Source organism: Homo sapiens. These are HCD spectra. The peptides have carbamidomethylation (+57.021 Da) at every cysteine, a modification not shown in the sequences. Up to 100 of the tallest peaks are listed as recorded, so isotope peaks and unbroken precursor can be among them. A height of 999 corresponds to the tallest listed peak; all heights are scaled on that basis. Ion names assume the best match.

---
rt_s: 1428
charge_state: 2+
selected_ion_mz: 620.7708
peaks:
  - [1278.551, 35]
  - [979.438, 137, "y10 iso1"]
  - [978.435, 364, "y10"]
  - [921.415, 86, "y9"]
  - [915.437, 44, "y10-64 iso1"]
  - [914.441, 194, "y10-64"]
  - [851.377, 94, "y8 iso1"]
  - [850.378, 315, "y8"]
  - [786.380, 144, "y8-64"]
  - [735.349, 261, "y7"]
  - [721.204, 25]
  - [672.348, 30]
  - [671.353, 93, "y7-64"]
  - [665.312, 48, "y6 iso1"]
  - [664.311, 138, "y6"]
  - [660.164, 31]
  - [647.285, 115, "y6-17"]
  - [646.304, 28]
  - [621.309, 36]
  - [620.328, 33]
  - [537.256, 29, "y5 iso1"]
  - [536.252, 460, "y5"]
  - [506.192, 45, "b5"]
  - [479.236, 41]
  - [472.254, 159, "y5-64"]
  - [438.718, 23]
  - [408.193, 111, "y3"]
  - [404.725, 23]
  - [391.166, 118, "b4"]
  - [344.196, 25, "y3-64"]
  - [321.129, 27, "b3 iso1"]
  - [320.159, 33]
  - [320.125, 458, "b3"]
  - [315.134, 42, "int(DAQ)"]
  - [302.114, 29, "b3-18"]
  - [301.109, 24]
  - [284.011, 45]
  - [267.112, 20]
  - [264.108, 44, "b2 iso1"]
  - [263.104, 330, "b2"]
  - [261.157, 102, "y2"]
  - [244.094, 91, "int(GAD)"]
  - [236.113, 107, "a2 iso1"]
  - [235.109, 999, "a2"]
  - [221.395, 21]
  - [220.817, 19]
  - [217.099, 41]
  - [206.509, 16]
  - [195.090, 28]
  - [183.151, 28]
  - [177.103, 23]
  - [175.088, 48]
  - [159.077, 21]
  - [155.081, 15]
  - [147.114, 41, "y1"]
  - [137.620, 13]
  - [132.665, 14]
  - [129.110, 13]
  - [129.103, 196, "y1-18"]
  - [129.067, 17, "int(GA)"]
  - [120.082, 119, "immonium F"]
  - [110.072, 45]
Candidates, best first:
1) DFGADAQGAM(+15.99)NK, probability 99%
Elemental formula: C50H77N15O20S
Monoisotopic mass: 1239.5190 Da
Error: +6.5 ppm
Intensity explained: 88%